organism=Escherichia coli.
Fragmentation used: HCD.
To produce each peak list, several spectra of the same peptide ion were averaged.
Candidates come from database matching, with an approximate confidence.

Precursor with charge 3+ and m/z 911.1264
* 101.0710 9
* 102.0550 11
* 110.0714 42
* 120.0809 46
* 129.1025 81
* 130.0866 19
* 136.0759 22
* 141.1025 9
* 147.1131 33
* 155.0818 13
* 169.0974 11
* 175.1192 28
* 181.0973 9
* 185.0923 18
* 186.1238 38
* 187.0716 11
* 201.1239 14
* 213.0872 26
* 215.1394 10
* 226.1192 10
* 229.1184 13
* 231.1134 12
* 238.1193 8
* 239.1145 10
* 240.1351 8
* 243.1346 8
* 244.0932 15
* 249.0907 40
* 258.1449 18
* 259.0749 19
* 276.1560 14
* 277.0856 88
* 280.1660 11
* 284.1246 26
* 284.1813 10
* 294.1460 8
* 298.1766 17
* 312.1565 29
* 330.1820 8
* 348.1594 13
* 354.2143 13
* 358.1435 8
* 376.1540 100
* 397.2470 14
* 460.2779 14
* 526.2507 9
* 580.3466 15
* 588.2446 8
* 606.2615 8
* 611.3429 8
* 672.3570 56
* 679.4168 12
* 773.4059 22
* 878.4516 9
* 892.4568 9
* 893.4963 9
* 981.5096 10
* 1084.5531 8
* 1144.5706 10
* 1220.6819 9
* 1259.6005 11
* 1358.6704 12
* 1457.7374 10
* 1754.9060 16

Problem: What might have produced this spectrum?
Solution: M[+15.9949]EVFTAPGKPTVVVDYAHTPDALEK - 99%

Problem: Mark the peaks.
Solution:
E immonium: 102.0550
H immonium: 110.0714
F immonium: 120.0809
y1-H2O+: 129.1025
y1-NH3+: 130.0866
Y immonium: 136.0759
int AP-CO: 141.1025
y1+: 147.1131
int PG: 155.0818
int AP: 169.0974
int GK: 186.1238
int DA: 187.0716
int TV: 201.1239
b2-CH4SO+: 213.0872
int LE-CO: 215.1394
int APG: 226.1192
int EV: 229.1184
int HT: 239.1145
int LE: 243.1346
a2+: 249.0907
y2-H2O+: 258.1449
b2-H2O+: 259.0749
y2+: 276.1560
b2+: 277.0856
int PTV-H2O: 280.1660
int PDA: 284.1246
int PTV: 298.1766
b3-CH4SO+: 312.1565
a3+: 348.1594
int APGK: 354.2143
b3-H2O+: 358.1435
b3+: 376.1540
int PTVV: 397.2470
y4+: 460.2779
int PDALE: 526.2507
int PGKPTV: 580.3466
b5-H2O+: 606.2615
int PTVVVD: 611.3429
y6+: 672.3570
y7+: 773.4059
y8-H2O+: 892.4568
y9+: 981.5096
y10+: 1144.5706
y11+: 1259.6005
y12+: 1358.6704
y13+: 1457.7374
y16+: 1754.9060